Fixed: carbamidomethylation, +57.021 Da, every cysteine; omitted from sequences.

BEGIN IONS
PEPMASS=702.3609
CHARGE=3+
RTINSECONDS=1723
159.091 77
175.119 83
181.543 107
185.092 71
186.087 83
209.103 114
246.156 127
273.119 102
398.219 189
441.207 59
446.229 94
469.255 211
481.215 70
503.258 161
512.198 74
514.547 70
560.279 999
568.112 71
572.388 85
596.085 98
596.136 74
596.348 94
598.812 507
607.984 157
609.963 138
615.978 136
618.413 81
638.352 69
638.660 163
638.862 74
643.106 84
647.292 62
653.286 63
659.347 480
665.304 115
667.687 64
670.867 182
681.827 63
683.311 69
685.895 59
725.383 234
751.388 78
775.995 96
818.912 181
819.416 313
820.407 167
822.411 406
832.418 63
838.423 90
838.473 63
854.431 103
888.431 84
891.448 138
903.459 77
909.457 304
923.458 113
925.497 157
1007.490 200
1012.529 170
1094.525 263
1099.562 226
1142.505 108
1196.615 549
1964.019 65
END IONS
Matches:
- IFHAPNASAPSSSLSTFKDK (almost certain)
Formula: C94H145N25O30; Theoretical neutral mass: 2104.0589 Da; Precursor mass error: +0.9 ppm; Share of listed intensity explained: 40%; Source protein: Activity-dependent neuroprotector homeobox protein (ADNP, Q9H2P0); Location: 127-146; Taxon: Homo sapiens
Marked peaks: y5 = 638.35; y6 = 725.38; y7 = 838.47; y8 = 925.50; y9 = 1012.53; y10 = 1099.56; y11 = 1196.62; y11²⁺ = 598.81; y16²⁺ = 818.91; y17²⁺ = 854.43; b3 = 398.22; b4 = 469.26; b7 = 751.39; b8 = 838.42; b9 = 909.46; b8-H2O = 820.41; b9-H2O = 891.45; b9-H2O²⁺ = 446.23; NAS internal = 273.12; PNASA internal = 441.21; y16²⁺ isotope = 819.42

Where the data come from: Sample source (organism): Homo sapiens. The sample: strain: JVM2; material: nuclear protein extract; genotype: BioID2-SOX11 fusion; treatment: doxycycline 0.1 ug/mL and biotin 50 uM; time: 24 h; extract: streptavidin pull-down of biotinylated proteins. The peptides result from digestion with trypsin. Acquired on Orbitrap Fusion Lumos with HCD.